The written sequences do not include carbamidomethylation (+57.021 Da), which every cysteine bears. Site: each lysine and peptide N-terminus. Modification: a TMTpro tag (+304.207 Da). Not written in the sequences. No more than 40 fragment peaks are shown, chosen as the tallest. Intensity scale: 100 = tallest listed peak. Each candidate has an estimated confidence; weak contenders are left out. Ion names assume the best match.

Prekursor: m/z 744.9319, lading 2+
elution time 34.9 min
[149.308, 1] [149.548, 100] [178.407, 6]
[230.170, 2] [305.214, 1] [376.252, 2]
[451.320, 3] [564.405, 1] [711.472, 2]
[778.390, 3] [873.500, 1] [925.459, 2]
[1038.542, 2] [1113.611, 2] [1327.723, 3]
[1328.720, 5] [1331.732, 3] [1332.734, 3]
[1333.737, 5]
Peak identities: 451.320: y1, 778.390: b5, 711.472: y3, 1038.542: b7, 376.252: b1, 925.459: b6, 1113.611: y7, 305.214: cleaved tag, 564.405: y2
Assignment: ATGEDFLK (confidence 90%)
PTMs: only the fixed ones; Elemental formula: C55[13C]14H111N11[15N]4O20; Monoisotopic mass: 1487.8481 Da; Error: +0.8 ppm; Share of listed intensity explained: 12%; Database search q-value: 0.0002; From protein: Epithelial splicing regulatory protein 1 (ESRP1, Q6NXG1); Location: 300-307

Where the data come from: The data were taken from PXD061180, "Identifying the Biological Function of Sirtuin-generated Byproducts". organism=Homo sapiens. Sample details: strain: HCT116; material: cell lysate; extract: soluble fraction after 48-58 °C heat gradient; multiplexed treatments: water control, O-acetyl-ADP-ribose, ADP-ribose, nicotinamide, NAD, AMP (1 mM each). The proteins were cleaved with trypsin. Recorded with HCD fragmentation (instrument: Orbitrap Fusion Lumos).